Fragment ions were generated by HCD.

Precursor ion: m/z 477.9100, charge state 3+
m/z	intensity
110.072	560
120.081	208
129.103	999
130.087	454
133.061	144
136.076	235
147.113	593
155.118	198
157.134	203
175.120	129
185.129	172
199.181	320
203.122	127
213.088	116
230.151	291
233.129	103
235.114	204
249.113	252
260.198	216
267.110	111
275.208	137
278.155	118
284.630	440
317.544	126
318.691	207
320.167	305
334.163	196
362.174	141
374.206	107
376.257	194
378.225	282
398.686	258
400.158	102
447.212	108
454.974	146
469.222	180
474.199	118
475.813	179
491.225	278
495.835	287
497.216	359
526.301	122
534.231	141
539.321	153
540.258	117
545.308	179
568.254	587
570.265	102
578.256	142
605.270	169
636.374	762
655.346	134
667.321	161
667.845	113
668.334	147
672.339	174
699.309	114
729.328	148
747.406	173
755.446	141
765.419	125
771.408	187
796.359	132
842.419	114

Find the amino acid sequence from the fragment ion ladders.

Neutral mass 1430.708 Da (precursor m/z 477.9100, 3+).

y series read C-terminus first; origin at water plus a proton (19.018):
y1 147.113: +128.095 = K
y2 275.208: +128.095 = K
y3 376.257: +101.049 = T
y4 539.321: +163.064 = Y
y5 636.374: +97.053 = P
y6 765.419: +129.045 = E
Interval from the last y ion to the full peptide (MH+): 666.30 = residues not identified by this step

The b ions, taken from the N-terminus, build up from a proton (1.007):
b2 213.088: +212.081 = a mass that would fit D + P
b4 497.216: +284.128 = a mass that would fit F + H
b5 568.254: +71.038 = A
b6 667.321: +99.067 = V
b7 796.359: +129.038 = E

That gives <gap 212.081><gap 284.128>AVEPYTKK; these steps do not settle the rest.

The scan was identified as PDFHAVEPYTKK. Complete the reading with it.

212.081 Da is PD, whose residues add up to 212.080.
284.128 Da is FH, whose residues add up to 284.127.
Whole peptide: calculated 1430.719 Da, measured 1430.708.

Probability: 90%
Annotated peaks: [(110.072, "imm(H)"), (120.081, "imm(F)"), (129.103, "y(1)-H2O"), (130.087, "y(1)-NH3"), (136.076, "imm(Y)"), (147.113, "y(1)"), (213.088, "b(2)"), (230.151, "TK internal"), (249.113, "b(4)^2"), (275.208, "y(2)"), (284.630, "b(5)^2"), (318.691, "y(5)^2"), (334.163, "b(6)^2"), (362.174, "PYT internal"), (374.206, "y(6)-H2O^2"), (376.257, "y(3)"), (398.686, "b(7)^2"), (447.212, "b(8)^2"), (469.222, "a(4)"), (497.216, "b(4)"), (539.321, "y(4)"), (540.258, "a(5)"), (568.254, "b(5)"), (570.265, "b(10)-H2O^2"), (636.374, "y(5)"), (667.321, "b(6)"), (667.845, "y(11)^2"), (747.406, "y(6)-H2O"), (765.419, "y(6)"), (796.359, "b(7)")]